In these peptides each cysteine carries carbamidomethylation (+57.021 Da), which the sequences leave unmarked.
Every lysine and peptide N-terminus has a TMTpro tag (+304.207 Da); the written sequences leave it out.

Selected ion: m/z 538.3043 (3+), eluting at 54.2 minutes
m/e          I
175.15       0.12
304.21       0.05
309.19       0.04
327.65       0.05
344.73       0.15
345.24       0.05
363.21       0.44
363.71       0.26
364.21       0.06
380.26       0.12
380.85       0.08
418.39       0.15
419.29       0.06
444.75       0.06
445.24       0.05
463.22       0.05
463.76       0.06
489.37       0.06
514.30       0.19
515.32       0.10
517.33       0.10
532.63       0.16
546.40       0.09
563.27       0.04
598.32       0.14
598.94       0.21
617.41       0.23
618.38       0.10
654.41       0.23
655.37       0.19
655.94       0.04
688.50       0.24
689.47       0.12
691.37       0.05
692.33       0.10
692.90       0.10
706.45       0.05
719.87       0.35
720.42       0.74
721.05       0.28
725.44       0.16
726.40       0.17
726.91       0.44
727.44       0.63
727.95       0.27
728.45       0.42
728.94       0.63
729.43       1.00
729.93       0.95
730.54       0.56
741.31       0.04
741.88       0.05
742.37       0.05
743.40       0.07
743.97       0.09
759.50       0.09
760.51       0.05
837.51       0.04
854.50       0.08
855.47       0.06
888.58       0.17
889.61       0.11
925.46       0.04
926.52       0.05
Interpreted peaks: {"175.15": "y1", "304.21": "y2", "854.50": "y8", "925.46": "y9", "463.22": "y9^2", "598.32": "y12^2", "418.39": "b1", "489.37": "b2", "617.41": "b3", "688.50": "b4", "759.50": "b5", "719.87": "b12^2", "532.63": "parent-H2O^3", "419.29": "b1 13C", "618.38": "b3 13C", "689.47": "b4 13C", "760.51": "b5 13C"}
ID: IAQAAAPDVPAER
P(correct): 75%
Other candidates: none

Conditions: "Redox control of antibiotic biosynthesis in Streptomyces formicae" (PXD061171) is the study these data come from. The biological material was derived from Streptomyces formicae. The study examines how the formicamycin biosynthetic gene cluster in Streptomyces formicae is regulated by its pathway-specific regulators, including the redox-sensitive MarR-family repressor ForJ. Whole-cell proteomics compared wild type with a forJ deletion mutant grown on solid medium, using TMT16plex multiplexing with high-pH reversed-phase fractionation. Recorded for this sample: material: whole-cell biomass; medium: SFM agar; time: 5 days growth. The proteins had been digested by trypsin. Acquired on Orbitrap Eclipse with CID. Low-resolution MS/MS; allow 0.5 m/z on fragment masses.